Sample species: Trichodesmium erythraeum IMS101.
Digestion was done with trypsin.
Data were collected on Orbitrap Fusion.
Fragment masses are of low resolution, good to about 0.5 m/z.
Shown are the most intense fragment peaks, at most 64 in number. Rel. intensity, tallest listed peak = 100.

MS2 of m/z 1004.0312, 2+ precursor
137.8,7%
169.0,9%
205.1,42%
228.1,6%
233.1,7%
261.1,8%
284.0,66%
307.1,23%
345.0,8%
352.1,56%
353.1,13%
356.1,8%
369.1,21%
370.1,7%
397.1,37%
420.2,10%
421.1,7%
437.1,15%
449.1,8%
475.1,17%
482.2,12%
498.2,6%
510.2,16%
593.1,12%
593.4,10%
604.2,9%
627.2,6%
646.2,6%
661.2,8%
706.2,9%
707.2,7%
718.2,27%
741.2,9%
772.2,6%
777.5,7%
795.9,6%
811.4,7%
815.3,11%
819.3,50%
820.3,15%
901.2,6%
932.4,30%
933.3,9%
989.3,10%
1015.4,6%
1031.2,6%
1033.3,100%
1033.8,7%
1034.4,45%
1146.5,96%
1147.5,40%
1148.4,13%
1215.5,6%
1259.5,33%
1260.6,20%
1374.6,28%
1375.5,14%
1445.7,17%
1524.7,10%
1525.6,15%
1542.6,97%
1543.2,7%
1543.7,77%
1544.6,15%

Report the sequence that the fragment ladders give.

Charge 2+ and m/z 1004.0312 put the neutral mass of the precursor at 2006.048 Da.

y ladder as read from the C-terminus, with water plus a proton (19.018) as the base:
y? 475.1: +456.1 = residues left unassigned
y? 604.2: +129.1 = E
y? 718.2: +114.0 = N
y? 819.3: +101.1 = T
y? 932.4: +113.1 = L/I
y? 1033.3: +100.9 = T
y? 1146.5: +113.2 = L/I
y? 1259.5: +113.0 = L/I
y? 1374.6: +115.1 = D
y? 1445.7: +71.1 = A
y? 1542.6: +96.9 = P
What remains between the final y ion and the whole peptide (MH+)? 464.5 = residues left unassigned

b series, read from the N-terminus, beginning at a proton (1.007):
b2 205.1: +204.1 = a mass that would fit F + G, or G + M(+15.99)
b3 352.1: +147.0 = F

Given the precursor mass, the b ion at 352.1 and the y ion at 1542.6 break bonds that are 113.4 apart: L/I

Sequence with mass gaps: [204.1]FLPADLLTLTNE[456.1]. Read L as L or I.

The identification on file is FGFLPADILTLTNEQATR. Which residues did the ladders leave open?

FG weighs 204.090, for the gap of 204.1.
QATR weighs 456.244, for the gap of 456.1.
Calculated mass 2006.047 Da; observed 2006.048 Da.

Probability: 99%
Peak annotations:
y4+	475.1
y5+	604.2
y6+	718.2
y7+	819.3
y8+	932.4
y9+	1033.3
y10+	1146.5
y11+	1259.5
y12+	1374.6
y13+	1445.7
y14+	1542.6
b2+	205.1
b3+	352.1
y9-H2O+	1015.4
y14-H2O+	1524.7
y14-NH3+	1525.6
a4+	437.1
b3+ 13C	353.1
y7+ 13C	820.3
y8+ 13C	933.3
y10+ 13C	1147.5
y11+ 13C	1260.6
y12+ 13C	1375.5